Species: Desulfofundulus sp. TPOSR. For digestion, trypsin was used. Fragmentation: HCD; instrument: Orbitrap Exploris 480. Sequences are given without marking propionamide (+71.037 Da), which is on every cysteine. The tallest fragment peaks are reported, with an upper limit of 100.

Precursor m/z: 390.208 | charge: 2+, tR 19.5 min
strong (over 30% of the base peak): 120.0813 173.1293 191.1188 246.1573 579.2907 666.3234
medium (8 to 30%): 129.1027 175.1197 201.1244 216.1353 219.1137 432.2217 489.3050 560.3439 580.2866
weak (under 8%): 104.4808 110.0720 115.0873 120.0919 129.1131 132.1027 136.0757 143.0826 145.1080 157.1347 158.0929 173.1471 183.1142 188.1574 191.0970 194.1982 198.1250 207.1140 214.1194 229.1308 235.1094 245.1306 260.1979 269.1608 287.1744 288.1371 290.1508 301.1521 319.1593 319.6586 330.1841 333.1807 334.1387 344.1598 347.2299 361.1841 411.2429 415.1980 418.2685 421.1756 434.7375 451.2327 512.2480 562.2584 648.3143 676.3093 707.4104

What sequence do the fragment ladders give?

With m/z 390.208 and charge 2+, the precursor has a neutral mass of 778.401 Da.

In the y series, reading runs from the C-terminus and begins at water plus a proton (19.018):
y1 175.1197: +156.1019 = R
y2 246.1573: +71.0376 = A
y3 361.1841: +115.0268 = D
y4 432.2217: +71.0376 = A
y5 579.2907: +147.0690 = F
y6 666.3234: +87.0327 = S
The last y ion falls 113.09 short of MH+, which corresponds to L/I

Peptide: ISFADAR | calculated mass: 778.397 Da. These steps cannot tell L from I.

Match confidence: 99%
What each peak is:
| m/z | ion |
|---|---|
| 120.0813 | immonium F |
| 129.1131 | immonium R |
| 158.0929 | y1-NH3+ |
| 173.1293 | a2+ |
| 175.1197 | y1+ |
| 183.1142 | b2-H2O+ |
| 191.1188 | int FA-CO |
| 201.1244 | b2+ |
| 207.1140 | int SF-CO |
| 219.1137 | int FA |
| 229.1308 | y2-NH3+ |
| 235.1094 | int SF |
| 246.1573 | y2+ |
| 290.1508 | y5++ |
| 330.1841 | b3-H2O+ |
| 334.1387 | int FAD |
| 344.1598 | y3-NH3+ |
| 361.1841 | y3+ |
| 415.1980 | y4-NH3+ |
| 421.1756 | int SFAD |
| 432.2217 | y4+ |
| 562.2584 | y5-NH3+ |
| 579.2907 | y5+ |
| 648.3143 | y6-H2O+ |
| 666.3234 | y6+ |